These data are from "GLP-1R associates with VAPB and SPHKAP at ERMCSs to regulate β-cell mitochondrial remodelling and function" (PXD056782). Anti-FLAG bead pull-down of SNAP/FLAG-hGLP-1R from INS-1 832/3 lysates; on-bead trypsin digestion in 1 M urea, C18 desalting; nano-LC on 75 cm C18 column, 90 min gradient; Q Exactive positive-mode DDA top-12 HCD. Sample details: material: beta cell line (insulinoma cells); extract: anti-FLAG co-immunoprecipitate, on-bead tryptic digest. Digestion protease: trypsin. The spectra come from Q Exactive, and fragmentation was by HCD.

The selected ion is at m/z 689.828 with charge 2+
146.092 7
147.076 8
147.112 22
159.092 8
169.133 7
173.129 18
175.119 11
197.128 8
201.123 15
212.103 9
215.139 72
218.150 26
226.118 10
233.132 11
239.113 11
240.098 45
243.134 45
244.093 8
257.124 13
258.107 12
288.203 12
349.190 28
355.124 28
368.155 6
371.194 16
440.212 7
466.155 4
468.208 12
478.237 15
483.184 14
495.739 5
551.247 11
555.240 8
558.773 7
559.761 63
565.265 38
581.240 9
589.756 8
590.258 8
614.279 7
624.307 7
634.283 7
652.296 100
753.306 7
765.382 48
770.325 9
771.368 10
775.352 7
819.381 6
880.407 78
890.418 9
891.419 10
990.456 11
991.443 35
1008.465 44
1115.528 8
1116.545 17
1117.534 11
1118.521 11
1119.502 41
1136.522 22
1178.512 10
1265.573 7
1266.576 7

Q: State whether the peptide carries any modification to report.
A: No.

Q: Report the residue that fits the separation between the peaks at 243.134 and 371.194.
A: Observed difference: 128.060. Matching residue: glutamine (Q). Residue mass: 128.059.

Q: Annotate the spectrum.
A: y1 147.112, y2-NH3 201.123, a2 215.139, y2 218.150, int(EQ-H2O) 240.098, b2 243.134, int(QD) 244.093, int(QQ) 257.124, int(EQ) 258.107, y3 349.190, b3 371.194, y4 478.237, y10-H2O^2 559.761, y5 565.265, b5 614.279, y6-H2O 634.283, y6 652.296, y7 765.382, y8 880.407, y9-H2O 990.456, y9-NH3 991.443, y9 1008.465, y10-H2O 1118.521, y10-NH3 1119.502, y10 1136.522, y11 1265.573, y11 13C 1266.576

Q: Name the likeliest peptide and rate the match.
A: LEQQDLSSEMAK
Certainty: very strong
Close rivals: none